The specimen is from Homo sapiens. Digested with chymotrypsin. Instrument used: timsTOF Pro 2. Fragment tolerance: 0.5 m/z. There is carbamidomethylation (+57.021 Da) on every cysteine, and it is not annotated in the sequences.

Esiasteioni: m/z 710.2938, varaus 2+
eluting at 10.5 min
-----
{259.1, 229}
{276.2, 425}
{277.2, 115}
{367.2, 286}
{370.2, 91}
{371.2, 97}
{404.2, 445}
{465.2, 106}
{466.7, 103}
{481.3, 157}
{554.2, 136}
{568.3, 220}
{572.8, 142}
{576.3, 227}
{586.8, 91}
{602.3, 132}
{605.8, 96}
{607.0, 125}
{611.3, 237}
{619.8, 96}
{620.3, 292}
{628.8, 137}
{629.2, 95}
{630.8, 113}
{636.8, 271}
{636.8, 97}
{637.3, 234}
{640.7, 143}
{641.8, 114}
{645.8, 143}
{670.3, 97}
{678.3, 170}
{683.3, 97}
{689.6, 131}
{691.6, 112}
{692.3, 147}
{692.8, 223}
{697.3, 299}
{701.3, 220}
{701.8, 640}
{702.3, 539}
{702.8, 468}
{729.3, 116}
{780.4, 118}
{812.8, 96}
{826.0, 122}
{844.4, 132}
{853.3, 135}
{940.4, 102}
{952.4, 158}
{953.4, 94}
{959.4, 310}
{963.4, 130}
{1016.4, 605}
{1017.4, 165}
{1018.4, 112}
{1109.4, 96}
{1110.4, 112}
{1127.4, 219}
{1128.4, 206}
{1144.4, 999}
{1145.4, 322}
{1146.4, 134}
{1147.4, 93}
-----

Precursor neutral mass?
1418.573 Da [(m/z − 1.00728) × 2].

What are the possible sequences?
FQQGDM[+15.9949]ESNGKY (99%)

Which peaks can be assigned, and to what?
b2-NH3 at 259.1, b2 at 276.2, y3 at 367.2, b3 at 404.2, y4 at 481.3, y5 at 568.3, y10^2 at 572.8, b5 at 576.3, y11^2 at 636.8, y6 at 697.3, precursor-H2O^2 at 701.3, y7 at 844.4, y8 at 959.4, y9 at 1016.4, y9 isotope at 1017.4, b10 at 1110.4, y10-NH3 at 1127.4, y10 at 1144.4, y10 isotope at 1145.4

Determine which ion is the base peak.
Ion y10 is the peak at m/z 1144.4: the last 10 residues (QGDMESNGKY), charge 1+.